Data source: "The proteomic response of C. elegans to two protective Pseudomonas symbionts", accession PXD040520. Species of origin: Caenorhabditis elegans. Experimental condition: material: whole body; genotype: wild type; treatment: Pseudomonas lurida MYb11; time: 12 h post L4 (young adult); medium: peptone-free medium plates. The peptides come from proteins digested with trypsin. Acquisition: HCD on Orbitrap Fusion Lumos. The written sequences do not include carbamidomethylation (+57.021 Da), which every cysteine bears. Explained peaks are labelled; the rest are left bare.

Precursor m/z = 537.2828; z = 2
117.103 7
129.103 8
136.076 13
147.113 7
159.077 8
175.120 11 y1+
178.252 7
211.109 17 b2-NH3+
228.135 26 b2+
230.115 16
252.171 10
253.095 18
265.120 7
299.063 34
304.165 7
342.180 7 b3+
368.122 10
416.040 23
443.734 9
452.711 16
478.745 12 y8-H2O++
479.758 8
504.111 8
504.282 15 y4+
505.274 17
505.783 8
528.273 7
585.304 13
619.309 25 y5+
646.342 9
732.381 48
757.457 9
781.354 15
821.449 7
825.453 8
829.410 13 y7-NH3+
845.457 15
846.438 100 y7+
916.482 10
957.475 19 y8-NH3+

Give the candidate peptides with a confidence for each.
VQNLDETVR
Assignment confidence: 99%
Also possible: none

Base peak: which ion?
The ion observed at m/z 846.438 is y7+. It represents the last 7 residues (NLDETVR), charge 1+.